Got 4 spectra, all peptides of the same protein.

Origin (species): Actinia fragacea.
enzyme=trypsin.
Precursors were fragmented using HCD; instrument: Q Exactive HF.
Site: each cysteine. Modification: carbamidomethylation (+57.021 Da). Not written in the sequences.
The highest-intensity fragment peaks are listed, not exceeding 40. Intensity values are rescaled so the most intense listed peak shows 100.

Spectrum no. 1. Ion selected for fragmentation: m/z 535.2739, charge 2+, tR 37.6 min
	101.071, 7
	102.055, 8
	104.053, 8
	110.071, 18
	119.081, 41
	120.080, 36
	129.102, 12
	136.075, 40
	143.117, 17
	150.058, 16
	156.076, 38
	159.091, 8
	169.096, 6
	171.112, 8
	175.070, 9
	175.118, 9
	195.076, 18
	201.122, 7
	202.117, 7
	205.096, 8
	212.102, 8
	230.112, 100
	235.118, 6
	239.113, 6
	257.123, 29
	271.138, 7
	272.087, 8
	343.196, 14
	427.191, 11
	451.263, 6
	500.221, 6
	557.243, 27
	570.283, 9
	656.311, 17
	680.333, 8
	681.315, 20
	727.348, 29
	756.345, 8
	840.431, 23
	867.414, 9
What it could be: {"TQIAVGGWTH": "99%"}
Identified fragments:
101.071  immonium Q
110.071  immonium H
143.117  AV-CO internal
156.076  y1
159.091  immonium W
171.112  AV internal
202.117  a2
212.102  b2-H2O
230.112  b2
239.113  y2-H2O
257.123  y2
343.196  b3
500.221  y4
557.243  y5
656.311  y6
727.348  y7
840.431  y8

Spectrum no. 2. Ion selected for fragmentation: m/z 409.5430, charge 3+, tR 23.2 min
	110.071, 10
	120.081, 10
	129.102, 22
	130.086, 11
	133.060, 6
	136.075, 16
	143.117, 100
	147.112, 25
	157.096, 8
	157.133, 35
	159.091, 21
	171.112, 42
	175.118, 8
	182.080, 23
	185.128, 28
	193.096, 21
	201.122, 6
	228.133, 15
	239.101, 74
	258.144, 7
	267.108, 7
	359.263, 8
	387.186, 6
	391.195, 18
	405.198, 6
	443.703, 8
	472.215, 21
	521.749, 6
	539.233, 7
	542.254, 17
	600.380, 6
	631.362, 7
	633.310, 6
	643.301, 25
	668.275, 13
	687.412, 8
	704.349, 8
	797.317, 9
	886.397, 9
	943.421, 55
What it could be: {"IAVGGWTHEEK": "99%"}
Identified fragments:
110.071  immonium H
129.102  y1-H2O
130.086  y1-NH3
147.112  y1
157.133  a2
159.091  immonium W
185.128  b2
228.133  AVG internal
258.144  y2-H2O
387.186  y3-H2O
405.198  y3
443.703  y7²⁺
472.215  y8²⁺
521.749  y9²⁺
542.254  y4
643.301  y5
886.397  y7
943.421  y8

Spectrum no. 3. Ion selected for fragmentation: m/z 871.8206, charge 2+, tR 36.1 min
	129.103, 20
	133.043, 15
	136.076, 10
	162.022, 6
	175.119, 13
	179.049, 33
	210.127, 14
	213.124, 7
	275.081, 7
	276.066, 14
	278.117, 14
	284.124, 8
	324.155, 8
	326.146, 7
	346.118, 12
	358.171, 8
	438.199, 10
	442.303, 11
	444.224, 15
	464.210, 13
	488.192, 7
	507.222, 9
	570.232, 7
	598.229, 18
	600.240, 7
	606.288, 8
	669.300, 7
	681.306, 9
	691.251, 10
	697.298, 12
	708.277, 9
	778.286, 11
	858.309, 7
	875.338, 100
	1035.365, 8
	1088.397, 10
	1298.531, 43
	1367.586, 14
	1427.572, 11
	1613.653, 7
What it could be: {"ANCAAGYCPPENCVC": "99%"}
Identified fragments:
133.043  immonium C(cam)
136.076  immonium Y
179.049  y1
278.117  y2
324.155  PPE internal
346.118  b3
438.199  PPEN internal
488.192  b5
598.229  PPENC internal
600.240  PENCV internal
691.251  b7-NH3
697.298  PPENCV internal
708.277  b7
778.286  y6
858.309  y7-NH3
875.338  y7
1035.365  y8

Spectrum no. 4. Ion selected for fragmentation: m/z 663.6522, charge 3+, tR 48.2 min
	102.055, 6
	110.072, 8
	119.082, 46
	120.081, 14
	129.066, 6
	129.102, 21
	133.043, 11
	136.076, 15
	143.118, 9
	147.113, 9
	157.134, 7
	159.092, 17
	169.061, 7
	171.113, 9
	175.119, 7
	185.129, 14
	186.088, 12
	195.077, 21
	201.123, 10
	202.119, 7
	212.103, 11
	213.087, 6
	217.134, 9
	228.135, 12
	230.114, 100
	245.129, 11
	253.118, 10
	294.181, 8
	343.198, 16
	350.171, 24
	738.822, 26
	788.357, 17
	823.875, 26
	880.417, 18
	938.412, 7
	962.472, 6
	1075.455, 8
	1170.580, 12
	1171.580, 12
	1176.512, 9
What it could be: {"TQIAVGGWTHEEKDSPFS": "99%"}
Identified fragments:
102.055  immonium E
110.072  immonium H
120.081  immonium F
143.118  AV-CO internal
157.134  IA-CO internal
159.092  immonium W
171.113  AV internal
185.129  IA internal
202.119  a2
212.103  b2-H2O
213.087  b2-NH3
217.134  PF-CO internal
228.135  AVG internal
230.114  b2
245.129  PF internal
253.118  y2
343.198  b3
350.171  y3
738.822  y13²⁺
788.357  y14²⁺
823.875  y15²⁺
880.417  y16²⁺
938.412  y8
1176.512  y10

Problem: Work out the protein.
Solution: Acidic mammalian chitinase-like (LOC116305530, A0A6P8IZG9, Actinia tenebrosa).

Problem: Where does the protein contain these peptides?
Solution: TQIAVGGWTH (92-101), TQIAVGGWTHEEKDSPFS (92-109), IAVGGWTHEEK (94-104), ANCAAGYCPPENCVC (742-756).

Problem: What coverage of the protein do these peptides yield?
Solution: Out of 757 residues, 33; that is 4%.